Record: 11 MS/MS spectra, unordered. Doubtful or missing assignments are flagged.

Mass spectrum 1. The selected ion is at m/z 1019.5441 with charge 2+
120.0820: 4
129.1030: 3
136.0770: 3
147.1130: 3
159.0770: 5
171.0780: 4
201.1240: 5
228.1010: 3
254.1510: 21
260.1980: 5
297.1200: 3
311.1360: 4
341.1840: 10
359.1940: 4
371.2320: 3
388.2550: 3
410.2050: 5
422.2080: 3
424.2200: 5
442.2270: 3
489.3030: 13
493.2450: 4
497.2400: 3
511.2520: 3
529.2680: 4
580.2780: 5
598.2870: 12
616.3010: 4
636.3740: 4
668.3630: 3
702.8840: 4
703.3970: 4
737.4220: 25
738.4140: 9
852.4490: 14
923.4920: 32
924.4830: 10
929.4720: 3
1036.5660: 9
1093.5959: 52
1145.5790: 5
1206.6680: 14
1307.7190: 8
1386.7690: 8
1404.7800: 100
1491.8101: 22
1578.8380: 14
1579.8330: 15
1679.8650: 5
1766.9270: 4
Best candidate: ASLSTSSPTLGLADTFTQLK 99%
Monoisotopic mass: 2037.0630 Da
Matched intensity: 82%
Peptide ends: one end was not made by the enzyme
Order taken from the database: A1-S2
Labelled peaks: 147.1130 is y1 | 260.1980 is y2 | 388.2550 is y3 | 489.3030 is y4 | 636.3740 is y5 | 737.4220 is y6 | 852.4490 is y7 | 923.4920 is y8 | 1036.5660 is y9 | 1093.5959 is y10 | 1206.6680 is y11 | 1307.7190 is y12 | 1404.7800 is y13 | 702.8840 is y13^2+ | 1491.8101 is y14 | 1578.8380 is y15 | 1679.8650 is y16 | 1766.9270 is y17 | 159.0770 is b2 | 359.1940 is b4 | 129.1030 is y1-H2O | 371.2320 is y3-NH3 | 1386.7690 is y13-H2O | 254.1510 is b3-H2O | 341.1840 is b4-H2O | 442.2270 is b5-H2O | 529.2680 is b6-H2O | 616.3010 is b7-H2O | 201.1240 is internal SL | 120.0820 is immonium F | 1579.8330 is y15 M+1

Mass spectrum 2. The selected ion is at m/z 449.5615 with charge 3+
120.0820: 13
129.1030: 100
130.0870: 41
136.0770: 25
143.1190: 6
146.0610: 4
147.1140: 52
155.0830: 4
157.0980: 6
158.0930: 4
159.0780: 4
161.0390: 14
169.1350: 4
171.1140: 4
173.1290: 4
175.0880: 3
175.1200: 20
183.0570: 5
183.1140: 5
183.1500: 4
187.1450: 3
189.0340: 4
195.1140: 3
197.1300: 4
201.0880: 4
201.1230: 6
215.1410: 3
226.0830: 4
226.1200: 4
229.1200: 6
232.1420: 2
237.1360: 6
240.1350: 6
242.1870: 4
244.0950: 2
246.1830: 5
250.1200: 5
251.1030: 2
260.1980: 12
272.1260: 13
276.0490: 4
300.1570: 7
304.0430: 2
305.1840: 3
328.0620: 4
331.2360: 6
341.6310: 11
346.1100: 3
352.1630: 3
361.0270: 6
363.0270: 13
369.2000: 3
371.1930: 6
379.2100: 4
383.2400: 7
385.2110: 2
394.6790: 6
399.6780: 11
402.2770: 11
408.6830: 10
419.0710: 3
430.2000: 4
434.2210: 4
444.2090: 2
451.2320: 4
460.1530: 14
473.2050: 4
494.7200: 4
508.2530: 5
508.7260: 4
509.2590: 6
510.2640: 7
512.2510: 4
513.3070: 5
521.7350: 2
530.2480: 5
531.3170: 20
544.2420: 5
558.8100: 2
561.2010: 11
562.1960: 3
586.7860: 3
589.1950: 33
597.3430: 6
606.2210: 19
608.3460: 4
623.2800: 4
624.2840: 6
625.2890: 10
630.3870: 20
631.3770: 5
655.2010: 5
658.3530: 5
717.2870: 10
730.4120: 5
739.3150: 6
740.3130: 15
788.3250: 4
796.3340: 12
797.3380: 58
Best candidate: M(ox)SE(-h2o)NEKVEAALK 35% or M(ox)S(-h2o)ENEKVEAALK 35% or M(ox)SENE(-h2o)KVEAALK 20%
Same sequence; the site is what is uncertain.
Labelled peaks, assuming the first: 147.1140 is y1 | 260.1980 is y2 | 331.2360 is y3 | 402.2770 is y4 | 531.3170 is y5 | 630.3870 is y6 | 346.1100 is b3 | 460.1530 is b4 | 589.1950 is b5 | 717.2870 is b6 | 408.6830 is b7^2+ | 473.2050 is b8^2+ | 508.7260 is b9^2+ | 544.2420 is b10^2+ | 129.1030 is y1-H2O | 130.0870 is y1-NH3 | 242.1870 is y2-H2O | 513.3070 is y5-H2O | 399.6780 is b7-H2O^2+ | 561.2010 is a5 | 272.1260 is internal EAA | 300.1570 is internal VEA | 371.1930 is internal VEAA | 385.2110 is internal EAAL

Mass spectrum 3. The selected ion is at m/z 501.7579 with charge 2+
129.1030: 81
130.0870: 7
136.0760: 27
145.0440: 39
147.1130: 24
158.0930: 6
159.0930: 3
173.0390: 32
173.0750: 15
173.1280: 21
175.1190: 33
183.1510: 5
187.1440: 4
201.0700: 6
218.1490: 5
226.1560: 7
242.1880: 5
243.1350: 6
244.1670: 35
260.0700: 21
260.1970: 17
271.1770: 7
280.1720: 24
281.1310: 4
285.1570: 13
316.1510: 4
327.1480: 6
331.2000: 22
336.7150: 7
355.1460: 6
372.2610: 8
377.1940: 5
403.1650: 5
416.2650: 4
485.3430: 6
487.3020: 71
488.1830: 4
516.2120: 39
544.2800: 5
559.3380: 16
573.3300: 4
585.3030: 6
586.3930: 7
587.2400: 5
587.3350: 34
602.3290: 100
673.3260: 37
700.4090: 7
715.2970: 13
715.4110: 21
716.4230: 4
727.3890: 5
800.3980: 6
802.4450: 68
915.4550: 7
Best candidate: unassigned

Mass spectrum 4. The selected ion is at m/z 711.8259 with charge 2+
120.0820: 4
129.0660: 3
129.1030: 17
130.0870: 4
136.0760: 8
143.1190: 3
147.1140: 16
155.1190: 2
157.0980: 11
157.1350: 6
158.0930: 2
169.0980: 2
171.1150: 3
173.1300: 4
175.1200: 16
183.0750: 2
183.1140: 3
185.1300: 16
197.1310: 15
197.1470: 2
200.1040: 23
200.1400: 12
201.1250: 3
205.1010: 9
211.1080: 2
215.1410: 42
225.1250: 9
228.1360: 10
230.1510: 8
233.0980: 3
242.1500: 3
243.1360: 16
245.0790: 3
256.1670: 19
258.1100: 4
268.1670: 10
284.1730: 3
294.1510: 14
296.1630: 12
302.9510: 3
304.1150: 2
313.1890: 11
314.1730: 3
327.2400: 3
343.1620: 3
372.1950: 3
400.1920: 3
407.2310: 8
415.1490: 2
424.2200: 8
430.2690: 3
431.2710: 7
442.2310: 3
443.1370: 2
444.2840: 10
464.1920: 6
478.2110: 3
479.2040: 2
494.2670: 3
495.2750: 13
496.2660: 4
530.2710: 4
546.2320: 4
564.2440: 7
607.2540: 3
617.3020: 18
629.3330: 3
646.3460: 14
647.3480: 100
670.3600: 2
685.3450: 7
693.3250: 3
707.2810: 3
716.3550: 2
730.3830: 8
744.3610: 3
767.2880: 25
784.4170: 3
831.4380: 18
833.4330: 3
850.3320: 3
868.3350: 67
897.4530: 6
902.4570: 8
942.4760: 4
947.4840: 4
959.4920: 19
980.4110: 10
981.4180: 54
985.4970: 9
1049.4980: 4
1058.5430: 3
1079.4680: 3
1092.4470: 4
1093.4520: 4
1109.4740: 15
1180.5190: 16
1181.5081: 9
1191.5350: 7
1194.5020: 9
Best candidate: ELAQLTC(cam)E(me)C(cam)ER 55% or ELAQLTC(cam)EC(cam)E(me)R 35%
Same sequence; the site is what is uncertain.
Labelled peaks, assuming the first: 175.1200 is y1 | 464.1920 is y3 | 607.2540 is y4 | 767.2880 is y5 | 868.3350 is y6 | 981.4180 is y7 | 1109.4740 is y8 | 1180.5190 is y9 | 243.1360 is b2 | 314.1730 is b3 | 442.2310 is b4 | 158.0930 is y1-NH3 | 850.3320 is y6-H2O | 1092.4470 is y8-NH3 | 546.2320 is y8-H2O^2+ | 225.1250 is b2-H2O | 296.1630 is b3-H2O | 424.2200 is b4-H2O | 215.1410 is a2 | 313.1890 is internal LAQ | 1093.4520 is y8-NH3 M+1

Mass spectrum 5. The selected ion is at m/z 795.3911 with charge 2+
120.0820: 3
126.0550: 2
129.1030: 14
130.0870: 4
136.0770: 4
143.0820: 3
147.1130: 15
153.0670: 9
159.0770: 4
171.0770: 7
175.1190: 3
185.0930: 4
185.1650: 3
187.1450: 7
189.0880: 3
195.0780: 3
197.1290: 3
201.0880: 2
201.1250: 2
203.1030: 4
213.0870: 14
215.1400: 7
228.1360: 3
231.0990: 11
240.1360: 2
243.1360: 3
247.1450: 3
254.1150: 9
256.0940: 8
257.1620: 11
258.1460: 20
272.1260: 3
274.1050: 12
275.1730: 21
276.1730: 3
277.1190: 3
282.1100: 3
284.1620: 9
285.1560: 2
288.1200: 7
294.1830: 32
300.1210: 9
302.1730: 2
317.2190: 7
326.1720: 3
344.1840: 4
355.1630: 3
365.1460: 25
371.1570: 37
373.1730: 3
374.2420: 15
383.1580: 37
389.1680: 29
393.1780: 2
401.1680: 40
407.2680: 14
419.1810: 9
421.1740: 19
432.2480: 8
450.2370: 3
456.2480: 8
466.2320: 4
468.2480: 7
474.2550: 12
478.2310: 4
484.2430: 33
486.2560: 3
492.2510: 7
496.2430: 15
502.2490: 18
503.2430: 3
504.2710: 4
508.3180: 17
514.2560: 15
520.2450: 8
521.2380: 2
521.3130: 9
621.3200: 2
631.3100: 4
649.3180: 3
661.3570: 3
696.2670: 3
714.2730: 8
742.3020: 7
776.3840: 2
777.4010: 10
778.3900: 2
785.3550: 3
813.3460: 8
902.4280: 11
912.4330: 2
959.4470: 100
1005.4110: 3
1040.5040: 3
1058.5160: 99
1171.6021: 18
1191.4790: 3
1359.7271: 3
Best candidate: ETSTIVGD(-h2o)GSTQDAVK 50% or ETSTIVGDGS(-h2o)TQDAVK 35%
Same sequence; the site is what is uncertain.
Taxon: Arabidopsis thaliana
Labelled peaks, assuming the first: 147.1130 is y1 | 317.2190 is y3 | 432.2480 is y4 | 661.3570 is y6 | 902.4280 is y9 | 959.4470 is y10 | 1058.5160 is y11 | 1171.6021 is y12 | 231.0990 is b2 | 419.1810 is b4 | 129.1030 is y1-H2O | 130.0870 is y1-NH3 | 1040.5040 is y11-H2O | 213.0870 is b2-H2O | 300.1210 is b3-H2O | 401.1680 is b4-H2O | 514.2560 is b5-H2O | 203.1030 is a2 | 254.1150 is internal VGD(-h2o) | 284.1620 is internal STI-H2O | 302.1730 is internal STI

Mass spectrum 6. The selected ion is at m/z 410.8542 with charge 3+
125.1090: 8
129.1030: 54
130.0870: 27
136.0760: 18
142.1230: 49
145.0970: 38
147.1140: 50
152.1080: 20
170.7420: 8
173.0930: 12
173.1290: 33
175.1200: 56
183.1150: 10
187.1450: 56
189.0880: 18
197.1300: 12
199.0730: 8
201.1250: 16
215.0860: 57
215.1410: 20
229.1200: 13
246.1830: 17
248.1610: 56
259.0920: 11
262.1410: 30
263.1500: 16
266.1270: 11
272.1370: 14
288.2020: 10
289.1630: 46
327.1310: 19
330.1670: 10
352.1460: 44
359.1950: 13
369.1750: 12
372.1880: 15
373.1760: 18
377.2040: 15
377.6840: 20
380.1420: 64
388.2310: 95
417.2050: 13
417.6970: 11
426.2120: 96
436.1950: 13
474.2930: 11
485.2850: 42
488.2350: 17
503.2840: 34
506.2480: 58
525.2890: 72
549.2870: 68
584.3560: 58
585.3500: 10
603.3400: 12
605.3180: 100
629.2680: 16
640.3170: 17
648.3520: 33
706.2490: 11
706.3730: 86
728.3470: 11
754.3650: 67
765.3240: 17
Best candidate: no peptide assigned

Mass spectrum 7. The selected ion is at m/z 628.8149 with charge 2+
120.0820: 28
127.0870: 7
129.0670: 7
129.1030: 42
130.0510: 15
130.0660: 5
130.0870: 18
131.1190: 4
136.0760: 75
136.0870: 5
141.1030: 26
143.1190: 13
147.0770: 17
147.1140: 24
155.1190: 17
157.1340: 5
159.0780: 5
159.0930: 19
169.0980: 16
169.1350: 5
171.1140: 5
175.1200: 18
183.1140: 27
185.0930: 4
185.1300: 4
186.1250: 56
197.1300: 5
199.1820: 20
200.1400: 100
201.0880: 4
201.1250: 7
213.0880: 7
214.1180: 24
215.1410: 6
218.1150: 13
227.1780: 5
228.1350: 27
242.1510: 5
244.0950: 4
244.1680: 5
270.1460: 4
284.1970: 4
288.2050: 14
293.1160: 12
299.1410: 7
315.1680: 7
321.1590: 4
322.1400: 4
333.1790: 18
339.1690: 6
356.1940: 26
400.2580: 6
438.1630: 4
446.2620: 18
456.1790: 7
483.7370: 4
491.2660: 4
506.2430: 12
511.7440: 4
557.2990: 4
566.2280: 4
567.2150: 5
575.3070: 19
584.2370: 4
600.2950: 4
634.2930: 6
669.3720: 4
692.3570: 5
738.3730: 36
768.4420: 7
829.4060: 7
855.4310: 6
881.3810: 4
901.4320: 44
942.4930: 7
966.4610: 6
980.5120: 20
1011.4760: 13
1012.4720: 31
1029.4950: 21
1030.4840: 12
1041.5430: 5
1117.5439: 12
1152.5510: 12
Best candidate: NLQYYEIS(fo)AK 90%
Monoisotopic mass: 1255.6085 Da
Matched intensity: 50%
Order taken from the database: N1-L2, S8-A9
Labelled peaks: 147.1140 is y1 | 333.1790 is y3 | 446.2620 is y4 | 575.3070 is y5 | 738.3730 is y6 | 901.4320 is y7 | 1029.4950 is y8 | 228.1350 is b2 | 356.1940 is b3 | 129.1030 is y1-H2O | 130.0870 is y1-NH3 | 201.1250 is y2-NH3 | 315.1680 is y3-H2O | 557.2990 is y5-H2O | 1011.4760 is y8-H2O | 1012.4720 is y8-NH3 | 506.2430 is y8-H2O^2+ | 339.1690 is b3-NH3 | 200.1400 is a2 | 242.1510 is internal LQ | 293.1160 is internal YE | 456.1790 is internal YYE | 584.2370 is internal QYYE | 136.0760 is immonium Y

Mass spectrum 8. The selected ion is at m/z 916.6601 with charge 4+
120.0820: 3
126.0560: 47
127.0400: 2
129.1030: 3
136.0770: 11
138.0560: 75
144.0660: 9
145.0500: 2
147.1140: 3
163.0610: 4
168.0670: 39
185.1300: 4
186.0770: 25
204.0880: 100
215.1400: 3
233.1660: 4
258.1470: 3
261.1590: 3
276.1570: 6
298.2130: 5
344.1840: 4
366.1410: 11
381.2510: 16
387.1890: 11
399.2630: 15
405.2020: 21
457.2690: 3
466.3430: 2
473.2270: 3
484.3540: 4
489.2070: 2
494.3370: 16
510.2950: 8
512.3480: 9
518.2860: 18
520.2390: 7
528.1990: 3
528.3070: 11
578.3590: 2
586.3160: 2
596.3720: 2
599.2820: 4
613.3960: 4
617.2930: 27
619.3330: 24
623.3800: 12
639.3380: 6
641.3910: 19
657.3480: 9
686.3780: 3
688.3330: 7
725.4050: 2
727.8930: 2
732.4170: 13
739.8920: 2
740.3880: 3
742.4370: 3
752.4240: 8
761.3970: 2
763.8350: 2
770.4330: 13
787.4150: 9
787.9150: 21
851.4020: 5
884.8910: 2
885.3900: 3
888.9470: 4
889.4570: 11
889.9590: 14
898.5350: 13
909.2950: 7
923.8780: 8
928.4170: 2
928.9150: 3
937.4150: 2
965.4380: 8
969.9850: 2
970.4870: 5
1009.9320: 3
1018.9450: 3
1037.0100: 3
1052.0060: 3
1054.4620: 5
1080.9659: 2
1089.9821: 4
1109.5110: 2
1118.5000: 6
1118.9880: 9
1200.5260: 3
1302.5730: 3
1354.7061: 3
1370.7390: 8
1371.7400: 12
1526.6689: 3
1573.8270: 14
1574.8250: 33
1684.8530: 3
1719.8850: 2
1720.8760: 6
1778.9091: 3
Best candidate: LTEDDHYSQNVHSPYSYAAGYNSVNYAPN(deam)GSGGK 85%
Monoisotopic mass: 3662.5822 Da
Matched intensity: 13%
Taxon: Arabidopsis thaliana
Order taken from the database: L1-T2, D4-V11, H12-S13, P14-S16, Y21-V24, N29-S31
Labelled peaks: 147.1140 is y1 | 261.1590 is y3 | 520.2390 is y6 | 617.2930 is y7 | 688.3330 is y8 | 851.4020 is y9 | 965.4380 is y10 | 215.1400 is b2 | 344.1840 is b3 | 1302.5730 is b11 | 1526.6689 is b13 | 763.8350 is b13^2+ | 937.4150 is b16^2+ | 1018.9450 is b17^2+ | 1054.4620 is b18^2+ | 1089.9821 is b19^2+ | 1118.5000 is b20^2+ | 129.1030 is y1-H2O | 599.2820 is y7-H2O | 884.8910 is b15-H2O^2+ | 885.3900 is b15-NH3^2+ | 928.4170 is b16-H2O^2+ | 1009.9320 is b17-H2O^2+ | 1080.9659 is b19-H2O^2+ | 136.0770 is immonium Y | 928.9150 is b16-H2O^2+ M+1

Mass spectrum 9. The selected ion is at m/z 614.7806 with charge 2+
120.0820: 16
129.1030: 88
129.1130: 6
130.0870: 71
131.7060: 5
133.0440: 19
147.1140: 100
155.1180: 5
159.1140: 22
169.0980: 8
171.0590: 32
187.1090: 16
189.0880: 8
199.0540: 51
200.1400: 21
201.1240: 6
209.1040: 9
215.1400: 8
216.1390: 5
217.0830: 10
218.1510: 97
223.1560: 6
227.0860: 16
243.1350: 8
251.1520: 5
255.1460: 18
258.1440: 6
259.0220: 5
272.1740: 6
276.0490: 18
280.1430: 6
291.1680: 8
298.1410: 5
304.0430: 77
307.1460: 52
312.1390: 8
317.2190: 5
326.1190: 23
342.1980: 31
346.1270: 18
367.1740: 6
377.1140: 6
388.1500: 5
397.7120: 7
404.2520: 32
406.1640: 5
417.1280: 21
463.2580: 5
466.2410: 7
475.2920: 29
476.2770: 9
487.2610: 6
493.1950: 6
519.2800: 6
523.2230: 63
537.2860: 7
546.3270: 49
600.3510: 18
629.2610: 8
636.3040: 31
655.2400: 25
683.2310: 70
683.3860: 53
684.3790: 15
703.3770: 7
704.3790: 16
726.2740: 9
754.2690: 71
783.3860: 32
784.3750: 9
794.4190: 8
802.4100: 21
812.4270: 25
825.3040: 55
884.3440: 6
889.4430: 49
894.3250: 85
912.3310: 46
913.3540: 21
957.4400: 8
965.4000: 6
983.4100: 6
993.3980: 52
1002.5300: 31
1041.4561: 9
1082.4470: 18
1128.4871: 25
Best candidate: C(pyrocam)C(cam)LEHAASVAK 90%
Monoisotopic mass: 1227.5376 Da
Matched intensity: 64%
Order taken from the database: C1-C2
Labelled peaks: 147.1140 is y1 | 218.1510 is y2 | 317.2190 is y3 | 404.2520 is y4 | 475.2920 is y5 | 546.3270 is y6 | 683.3860 is y7 | 342.1980 is y7^2+ | 812.4270 is y8 | 463.2580 is y9^2+ | 304.0430 is b2 | 417.1280 is b3 | 683.2310 is b5 | 754.2690 is b6 | 825.3040 is b7 | 912.3310 is b8 | 1082.4470 is b10 | 129.1030 is y1-H2O | 130.0870 is y1-NH3 | 200.1400 is y2-H2O | 201.1240 is y2-NH3 | 794.4190 is y8-H2O | 397.7120 is y8-H2O^2+ | 894.3250 is b8-H2O | 993.3980 is b9-H2O | 276.0490 is a2 | 655.2400 is a5 | 726.2740 is a6 | 884.3440 is a8 | 159.1140 is internal SV-CO | 169.0980 is internal SV-H2O | 187.1090 is internal SV | 209.1040 is internal HA | 215.1400 is internal LE-CO | 243.1350 is internal LE | 258.1440 is internal ASV | 280.1430 is internal HAA | 367.1740 is internal HAAS | 133.0440 is immonium C(cam)

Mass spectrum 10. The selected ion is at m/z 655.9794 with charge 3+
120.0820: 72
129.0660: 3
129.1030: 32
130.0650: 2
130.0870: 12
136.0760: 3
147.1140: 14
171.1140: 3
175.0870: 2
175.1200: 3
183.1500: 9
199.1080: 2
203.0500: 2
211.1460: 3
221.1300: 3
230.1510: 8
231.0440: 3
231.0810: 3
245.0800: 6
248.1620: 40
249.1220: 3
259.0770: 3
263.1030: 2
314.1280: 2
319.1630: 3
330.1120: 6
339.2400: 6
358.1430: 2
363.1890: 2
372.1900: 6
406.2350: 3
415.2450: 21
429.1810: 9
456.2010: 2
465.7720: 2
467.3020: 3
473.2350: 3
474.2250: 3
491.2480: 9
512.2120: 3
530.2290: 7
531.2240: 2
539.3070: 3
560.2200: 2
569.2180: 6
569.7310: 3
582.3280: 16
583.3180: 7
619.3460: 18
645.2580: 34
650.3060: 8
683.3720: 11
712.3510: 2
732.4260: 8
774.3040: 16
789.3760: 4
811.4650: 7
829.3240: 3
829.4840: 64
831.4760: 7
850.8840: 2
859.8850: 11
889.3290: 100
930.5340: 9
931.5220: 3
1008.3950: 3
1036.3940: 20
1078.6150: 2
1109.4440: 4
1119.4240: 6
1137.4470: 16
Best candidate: M(ox)E(-h2o)VATDEDFTPIKQDTK 85%
Monoisotopic mass: 1964.9037 Da
Matched intensity: 88%
Order taken from the database: M1-E2
Labelled peaks: 147.1140 is y1 | 248.1620 is y2 | 363.1890 is y3 | 491.2480 is y4 | 619.3460 is y5 | 732.4260 is y6 | 829.4840 is y7 | 415.2450 is y7^2+ | 930.5340 is y8 | 465.7720 is y8^2+ | 539.3070 is y9^2+ | 259.0770 is b2 | 358.1430 is b3 | 429.1810 is b4 | 530.2290 is b5 | 645.2580 is b6 | 774.3040 is b7 | 889.3290 is b8 | 1036.3940 is b9 | 1137.4470 is b10 | 859.8850 is b15^2+ | 129.1030 is y1-H2O | 130.0870 is y1-NH3 | 230.1510 is y2-H2O | 473.2350 is y4-H2O | 474.2250 is y4-NH3 | 811.4650 is y7-H2O | 406.2350 is y7-H2O^2+ | 512.2120 is b5-H2O | 1119.4240 is b10-H2O | 850.8840 is b15-H2O^2+ | 231.0810 is a2 | 650.3060 is prec-NH3^3+ | 171.1140 is internal VA | 183.1500 is internal PI-CO | 199.1080 is internal TP | 211.1460 is internal PI | 245.0800 is internal DE | 263.1030 is internal DF | 339.2400 is internal PIK | 372.1900 is internal KQD | 467.3020 is internal PIKQ | 582.3280 is internal PIKQD | 683.3720 is internal PIKQDT | 120.0820 is immonium F

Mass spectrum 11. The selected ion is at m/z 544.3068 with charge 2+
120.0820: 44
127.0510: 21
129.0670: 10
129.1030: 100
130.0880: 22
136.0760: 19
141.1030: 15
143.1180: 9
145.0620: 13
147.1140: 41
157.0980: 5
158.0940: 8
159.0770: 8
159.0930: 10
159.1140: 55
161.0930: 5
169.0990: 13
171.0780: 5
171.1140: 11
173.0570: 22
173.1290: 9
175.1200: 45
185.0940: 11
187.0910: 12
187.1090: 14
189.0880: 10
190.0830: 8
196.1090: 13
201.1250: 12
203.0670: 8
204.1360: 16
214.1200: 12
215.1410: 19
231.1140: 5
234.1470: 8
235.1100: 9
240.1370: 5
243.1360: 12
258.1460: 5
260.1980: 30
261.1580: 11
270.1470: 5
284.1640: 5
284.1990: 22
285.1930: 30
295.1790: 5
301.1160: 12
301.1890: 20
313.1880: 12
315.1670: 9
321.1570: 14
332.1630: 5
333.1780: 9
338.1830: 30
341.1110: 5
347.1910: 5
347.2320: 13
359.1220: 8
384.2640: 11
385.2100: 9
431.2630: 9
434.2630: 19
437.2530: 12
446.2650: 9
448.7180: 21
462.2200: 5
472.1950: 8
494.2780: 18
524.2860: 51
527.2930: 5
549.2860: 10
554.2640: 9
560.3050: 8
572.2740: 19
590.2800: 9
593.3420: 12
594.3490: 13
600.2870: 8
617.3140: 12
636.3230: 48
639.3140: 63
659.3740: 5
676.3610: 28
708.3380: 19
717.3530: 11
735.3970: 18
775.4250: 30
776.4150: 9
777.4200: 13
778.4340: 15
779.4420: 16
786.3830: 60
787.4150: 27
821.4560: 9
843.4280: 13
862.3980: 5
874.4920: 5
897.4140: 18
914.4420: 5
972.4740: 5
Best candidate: (fo)-KGVVTLEEGK 85%
Monoisotopic mass: 1086.5921 Da
Matched intensity: 22%
Order taken from the database: T5-L6
Labelled peaks: 147.1140 is y1 | 204.1360 is y2 | 333.1780 is y3 | 462.2200 is y4 | 676.3610 is y6 | 775.4250 is y7 | 874.4920 is y8 | 157.0980 is b1 | 214.1200 is b2 | 313.1880 is b3 | 130.0880 is y1-NH3 | 187.1090 is y2-NH3 | 315.1670 is y3-H2O | 196.1090 is b2-H2O | 295.1790 is b3-H2O | 129.1030 is a1 | 285.1930 is a3

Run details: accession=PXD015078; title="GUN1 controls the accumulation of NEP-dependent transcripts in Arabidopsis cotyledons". Sample origin: Arabidopsis thaliana. Soluble proteins from ground 6 DAS seedlings in HEPES buffer, short SDS-PAGE, in-gel trypsin digestion; nanoLC on a 40 cm C18 column, 60 min gradient, Q Exactive HF DDA (top 30). The protease here was trypsin.